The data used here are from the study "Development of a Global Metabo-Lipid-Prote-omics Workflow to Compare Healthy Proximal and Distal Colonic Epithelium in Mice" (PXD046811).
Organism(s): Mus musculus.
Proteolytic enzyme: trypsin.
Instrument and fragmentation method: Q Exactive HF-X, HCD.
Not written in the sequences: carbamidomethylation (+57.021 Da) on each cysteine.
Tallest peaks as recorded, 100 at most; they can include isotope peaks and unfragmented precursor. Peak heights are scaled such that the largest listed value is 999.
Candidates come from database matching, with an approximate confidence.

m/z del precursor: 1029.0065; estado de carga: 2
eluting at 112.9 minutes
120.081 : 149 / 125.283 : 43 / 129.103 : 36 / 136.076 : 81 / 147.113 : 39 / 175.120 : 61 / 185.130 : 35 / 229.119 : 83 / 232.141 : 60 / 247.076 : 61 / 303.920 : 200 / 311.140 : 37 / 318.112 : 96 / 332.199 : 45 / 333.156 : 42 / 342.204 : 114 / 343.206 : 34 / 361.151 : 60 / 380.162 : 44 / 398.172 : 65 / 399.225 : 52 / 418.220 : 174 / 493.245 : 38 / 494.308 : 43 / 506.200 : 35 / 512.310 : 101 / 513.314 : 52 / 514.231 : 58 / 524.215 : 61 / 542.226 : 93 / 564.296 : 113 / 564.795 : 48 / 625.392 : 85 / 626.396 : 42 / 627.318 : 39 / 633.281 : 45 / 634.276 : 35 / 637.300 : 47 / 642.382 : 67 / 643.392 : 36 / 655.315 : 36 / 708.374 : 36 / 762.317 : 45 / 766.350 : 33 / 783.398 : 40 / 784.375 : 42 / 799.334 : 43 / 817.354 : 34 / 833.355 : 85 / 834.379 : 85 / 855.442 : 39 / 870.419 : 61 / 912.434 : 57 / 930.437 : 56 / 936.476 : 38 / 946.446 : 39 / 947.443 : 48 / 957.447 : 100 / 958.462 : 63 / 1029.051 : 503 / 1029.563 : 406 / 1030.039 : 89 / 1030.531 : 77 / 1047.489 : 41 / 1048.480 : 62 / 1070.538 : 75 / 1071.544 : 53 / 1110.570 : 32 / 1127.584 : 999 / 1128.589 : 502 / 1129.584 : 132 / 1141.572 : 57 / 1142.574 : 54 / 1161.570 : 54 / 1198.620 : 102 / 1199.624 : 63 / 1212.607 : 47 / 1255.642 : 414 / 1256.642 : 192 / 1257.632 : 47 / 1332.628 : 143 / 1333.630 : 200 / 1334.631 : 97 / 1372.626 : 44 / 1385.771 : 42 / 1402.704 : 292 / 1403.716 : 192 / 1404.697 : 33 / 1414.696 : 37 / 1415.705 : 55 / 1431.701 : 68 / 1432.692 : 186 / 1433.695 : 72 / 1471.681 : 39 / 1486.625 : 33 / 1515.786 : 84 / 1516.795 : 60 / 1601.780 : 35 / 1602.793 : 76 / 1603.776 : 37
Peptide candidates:
1. GSSFYIFGAPPVSTLDWGR, near certain
Modifications: none; Molecular formula: C97H137N23O27; Monoisotopic mass: 2056.0054 Da; Precursor error: -3.4 ppm; Bond coverage: 8 of 18; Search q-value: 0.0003; Order not shown by the fragments: G1-Y5, P10-D16
Peak labels:
  175.120 y1+
  232.141 y2+
  418.220 y3+
  1127.584 y10+
  564.296 y10++
  1198.620 y11+
  1255.642 y12+
  1402.704 y13+
  1515.786 y14+
  542.226 b5+
  655.315 b6+
  930.437 b9+
  1110.570 y10-NH3+
  361.151 b4-H2O+
  524.215 b5-H2O+
  637.300 b6-H2O+
  784.375 b7-H2O+
  912.434 b9-H2O+
  514.231 a5+
  627.318 a6+
  311.140 internal FY
  380.162 internal SFY-H2O
  398.172 internal SFY
  120.081 immonium F
  136.076 immonium Y
  564.795 y10++ isotope
  1128.589 y10+ isotope
  1129.584 y10+ 2nd isotope
  1199.624 y11+ isotope
  1256.642 y12+ isotope
  1403.716 y13+ isotope
  1516.795 y14+ isotope
Apparently also in the isolation window: EVLLGIVGDLTIAESNCPR, charge 2, m/z 1028.55; its peaks: b2+ 229.119, b3+ 342.204, b5+ 512.310, b6+ 625.392, y5+ 633.281, y6+ 762.317, y7+ 833.355, y8+ 946.446, y9+ 1047.489, y12+ 1332.628